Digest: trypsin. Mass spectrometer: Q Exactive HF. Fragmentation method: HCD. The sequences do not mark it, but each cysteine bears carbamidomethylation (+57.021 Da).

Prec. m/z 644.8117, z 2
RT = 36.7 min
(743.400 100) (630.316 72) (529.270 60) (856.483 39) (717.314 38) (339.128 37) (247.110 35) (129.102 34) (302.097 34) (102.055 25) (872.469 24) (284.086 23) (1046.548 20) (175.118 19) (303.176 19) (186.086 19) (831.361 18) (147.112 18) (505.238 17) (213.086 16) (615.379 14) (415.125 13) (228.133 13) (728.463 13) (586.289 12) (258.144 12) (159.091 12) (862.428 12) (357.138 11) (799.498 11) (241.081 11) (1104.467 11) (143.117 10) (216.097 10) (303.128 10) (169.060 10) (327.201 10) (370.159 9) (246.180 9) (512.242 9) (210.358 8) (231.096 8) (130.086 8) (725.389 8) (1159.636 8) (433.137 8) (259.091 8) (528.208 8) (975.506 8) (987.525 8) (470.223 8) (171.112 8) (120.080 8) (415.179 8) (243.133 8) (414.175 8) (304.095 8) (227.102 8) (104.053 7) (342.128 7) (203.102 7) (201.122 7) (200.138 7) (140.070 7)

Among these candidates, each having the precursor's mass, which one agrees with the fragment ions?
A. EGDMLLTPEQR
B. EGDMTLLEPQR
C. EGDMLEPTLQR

Answer: A
b and y ions matched: 9 for A, 7 for B and 7 for C.

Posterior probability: 0.99
Peak identities:
y6 743.400
y5 630.316
y4 529.270
y7 856.483
b3 302.097
a1 102.055
b3-18 284.086
y1 175.118
y2 303.176
b4-18 415.125
b2-18 169.060
y4-17 512.242
y6-18 725.389
b4 433.137
b5-18 528.208
y8 987.525
int. GDM 304.095
int. PE 227.102
Imm-M 104.053